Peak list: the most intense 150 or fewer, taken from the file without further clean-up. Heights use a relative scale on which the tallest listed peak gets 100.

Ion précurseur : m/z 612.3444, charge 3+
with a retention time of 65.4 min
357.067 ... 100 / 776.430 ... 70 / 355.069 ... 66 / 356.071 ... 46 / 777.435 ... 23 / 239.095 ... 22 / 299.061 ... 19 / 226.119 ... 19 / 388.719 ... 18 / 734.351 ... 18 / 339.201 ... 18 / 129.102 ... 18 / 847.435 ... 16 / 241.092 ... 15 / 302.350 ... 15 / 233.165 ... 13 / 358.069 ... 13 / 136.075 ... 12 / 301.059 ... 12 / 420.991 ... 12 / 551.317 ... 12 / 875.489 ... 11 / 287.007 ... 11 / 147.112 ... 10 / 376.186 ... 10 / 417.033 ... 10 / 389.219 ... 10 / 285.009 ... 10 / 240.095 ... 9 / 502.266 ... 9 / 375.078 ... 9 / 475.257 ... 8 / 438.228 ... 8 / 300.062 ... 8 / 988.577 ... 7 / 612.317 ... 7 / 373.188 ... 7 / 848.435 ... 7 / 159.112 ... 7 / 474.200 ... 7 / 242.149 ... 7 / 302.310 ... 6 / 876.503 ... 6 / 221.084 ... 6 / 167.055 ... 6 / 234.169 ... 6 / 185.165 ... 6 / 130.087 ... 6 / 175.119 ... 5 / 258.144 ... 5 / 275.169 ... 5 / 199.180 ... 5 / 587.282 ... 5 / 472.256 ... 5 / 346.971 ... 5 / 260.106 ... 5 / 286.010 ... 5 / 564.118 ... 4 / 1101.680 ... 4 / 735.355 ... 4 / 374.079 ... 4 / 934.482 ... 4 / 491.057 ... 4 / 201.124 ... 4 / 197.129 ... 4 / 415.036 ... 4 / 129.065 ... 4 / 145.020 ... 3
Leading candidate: LFDVMQILVPQLYQK, 99%
Modified residues: none
Molecular formula: C87H139N19O22S
Error: +2.8 ppm
Explained intensity: 40%
Bonds covered: 10 of 14
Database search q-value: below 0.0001
Measured neutral mass: 1834.011 Da
Order not shown by the fragments: L1-D3, M5-Q6, P10-Q11
Fragment matches: [(776.430, "y_6"), (777.435, "y_6 isotope"), (388.719, "y_6^2"), (734.351, "b_6"), (339.201, "int. PQL"), (129.102, "y_1-H2O"), (847.435, "b_7"), (233.165, "a_2"), (136.075, "Y immonium"), (551.317, "y_4"), (875.489, "y_7"), (147.112, "y_1"), (376.186, "b_3"), (389.219, "y_6^2 isotope"), (502.266, "int. PQLY"), (475.257, "b_4"), (438.228, "y_3"), (988.577, "y_8"), (373.188, "int. MQI"), (848.435, "b_7 isotope"), (474.200, "int. DVMQ"), (130.087, "y_1-NH3"), (258.144, "y_2-NH3"), (275.169, "y_2"), (472.256, "int. VMQI"), (1101.680, "y_9"), (735.355, "b_6 isotope")]

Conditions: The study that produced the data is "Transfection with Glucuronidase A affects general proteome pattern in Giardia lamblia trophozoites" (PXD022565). The biological source of the sample is Giardia duodenalis assemblage B. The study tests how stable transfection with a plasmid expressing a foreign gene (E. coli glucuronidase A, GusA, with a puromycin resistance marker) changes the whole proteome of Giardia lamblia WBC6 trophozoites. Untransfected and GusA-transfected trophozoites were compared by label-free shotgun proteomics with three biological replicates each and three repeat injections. Digest: trypsin. Precursors were fragmented using HCD; instrument: Q Exactive HF.